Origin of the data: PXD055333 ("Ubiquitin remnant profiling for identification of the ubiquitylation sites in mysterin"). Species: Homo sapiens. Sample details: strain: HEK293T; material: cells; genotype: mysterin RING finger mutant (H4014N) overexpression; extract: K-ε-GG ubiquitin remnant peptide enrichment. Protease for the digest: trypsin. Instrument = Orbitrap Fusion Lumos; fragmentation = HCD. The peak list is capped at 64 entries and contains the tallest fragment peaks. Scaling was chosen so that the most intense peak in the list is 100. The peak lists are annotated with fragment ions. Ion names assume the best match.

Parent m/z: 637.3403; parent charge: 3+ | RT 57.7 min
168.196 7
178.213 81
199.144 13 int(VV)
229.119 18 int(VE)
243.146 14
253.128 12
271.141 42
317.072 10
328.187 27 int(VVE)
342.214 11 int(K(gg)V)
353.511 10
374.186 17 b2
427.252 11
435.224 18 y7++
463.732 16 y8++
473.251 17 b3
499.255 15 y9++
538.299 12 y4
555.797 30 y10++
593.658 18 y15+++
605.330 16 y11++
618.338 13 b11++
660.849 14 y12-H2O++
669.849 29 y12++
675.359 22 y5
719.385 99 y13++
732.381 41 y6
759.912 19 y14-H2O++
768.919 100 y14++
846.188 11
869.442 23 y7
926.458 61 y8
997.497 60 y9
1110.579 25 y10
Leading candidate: MK(gg)VVEVLAGHGHLYSR
Match probability: 99%
Next best: none
Mods: a diglycine remnant of ubiquitin on K2
Chemical formula: C84H136N26O23S
Intensity explained: 79%
Bond coverage: 12 of 15
Taxon: Homo sapiens
Measured neutral mass: 1908.999 Da